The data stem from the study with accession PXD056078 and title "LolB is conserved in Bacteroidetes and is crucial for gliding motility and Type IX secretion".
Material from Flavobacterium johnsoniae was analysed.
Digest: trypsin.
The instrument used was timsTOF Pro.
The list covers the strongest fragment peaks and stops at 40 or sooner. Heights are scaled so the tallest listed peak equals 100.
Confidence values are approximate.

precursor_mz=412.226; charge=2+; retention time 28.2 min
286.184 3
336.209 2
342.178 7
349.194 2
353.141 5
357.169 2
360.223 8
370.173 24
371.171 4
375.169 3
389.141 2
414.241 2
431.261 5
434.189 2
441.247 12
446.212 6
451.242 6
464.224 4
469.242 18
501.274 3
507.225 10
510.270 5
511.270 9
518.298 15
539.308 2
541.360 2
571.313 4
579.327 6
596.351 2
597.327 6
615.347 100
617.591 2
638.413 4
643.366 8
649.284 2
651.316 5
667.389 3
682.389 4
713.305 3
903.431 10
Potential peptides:
1. AHPSANVK 0.95
Formula: C35H58N12O11
Explained intensity: 59%
Bonds covered: 4 of 7
Specificity: one end was not made by the enzyme
Order not fixed by the main ion series: A1-H2, N6-K8
Identified fragments: 360.223 -> y3+, 431.261 -> y4+, 518.298 -> y5+, 615.347 -> y6+, 464.224 -> b5+, 414.241 -> y4-NH3+, 501.274 -> y5-NH3+, 597.327 -> y6-H2O+, 446.212 -> b5-H2O+, 370.173 -> int. PSAN, 469.242 -> int. PSANV